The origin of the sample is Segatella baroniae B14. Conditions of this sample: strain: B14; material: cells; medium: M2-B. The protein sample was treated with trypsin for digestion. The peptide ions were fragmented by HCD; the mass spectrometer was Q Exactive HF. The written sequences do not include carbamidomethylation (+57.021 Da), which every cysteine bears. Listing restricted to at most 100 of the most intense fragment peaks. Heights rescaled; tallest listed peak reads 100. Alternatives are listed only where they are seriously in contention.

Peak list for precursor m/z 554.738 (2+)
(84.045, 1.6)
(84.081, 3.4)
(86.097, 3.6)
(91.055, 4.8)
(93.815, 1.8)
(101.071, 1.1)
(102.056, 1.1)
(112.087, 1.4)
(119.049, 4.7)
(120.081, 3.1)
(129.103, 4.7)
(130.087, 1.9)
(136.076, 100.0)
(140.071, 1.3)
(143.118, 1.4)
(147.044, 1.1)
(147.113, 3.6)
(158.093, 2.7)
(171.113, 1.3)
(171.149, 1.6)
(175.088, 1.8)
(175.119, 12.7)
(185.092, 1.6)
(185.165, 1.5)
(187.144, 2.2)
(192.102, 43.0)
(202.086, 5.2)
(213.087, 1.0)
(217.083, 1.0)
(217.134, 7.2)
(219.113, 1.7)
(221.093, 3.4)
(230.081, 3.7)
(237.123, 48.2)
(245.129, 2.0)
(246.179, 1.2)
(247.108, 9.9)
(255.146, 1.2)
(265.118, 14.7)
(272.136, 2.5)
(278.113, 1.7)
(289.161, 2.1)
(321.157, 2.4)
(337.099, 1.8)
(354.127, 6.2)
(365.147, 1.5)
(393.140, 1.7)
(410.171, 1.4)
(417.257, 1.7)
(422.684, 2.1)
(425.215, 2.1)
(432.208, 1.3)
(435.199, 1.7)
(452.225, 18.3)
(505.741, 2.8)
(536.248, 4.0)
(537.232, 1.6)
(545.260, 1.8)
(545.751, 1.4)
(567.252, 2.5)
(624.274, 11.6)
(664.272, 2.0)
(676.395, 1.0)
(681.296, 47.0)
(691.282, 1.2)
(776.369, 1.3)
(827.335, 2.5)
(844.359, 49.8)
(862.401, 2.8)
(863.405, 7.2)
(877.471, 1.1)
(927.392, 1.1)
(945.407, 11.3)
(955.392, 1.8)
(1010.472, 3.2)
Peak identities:
ion	m/z
y1+ +R	175.119
y2+ +N	289.161
y3+ +Y	452.225
y4+ +D	567.252
y5+ +G	624.274
y6+ +G	681.296
y7+ +Y	844.359
y7++	422.684
y8+ +T	945.407
b2+ +YT	265.118
y1-NH3+	158.093
y2-NH3+	272.136
y3-NH3+	435.199
y6-NH3+	664.272
y7-NH3+	827.335
y8-H2O+	927.392
b2-H2O+	247.108
b3-H2O+	410.171
a2+	237.123
int. YG	221.093
int. YN	278.113
int. DYN	393.140
immonium R-NH3	112.087
immonium Y	136.076
Putative IDs:
  YTYGGDYNR (0.99)
Theoretical neutral mass: 1107.4621 Da; Share of listed intensity explained: 68%; Bonds covered: 8 of 8; Protein: Beta-galactosidase (PBR_1723, D8DW02); Measured neutral mass: 1107.461 Da; Order not shown by the fragments: none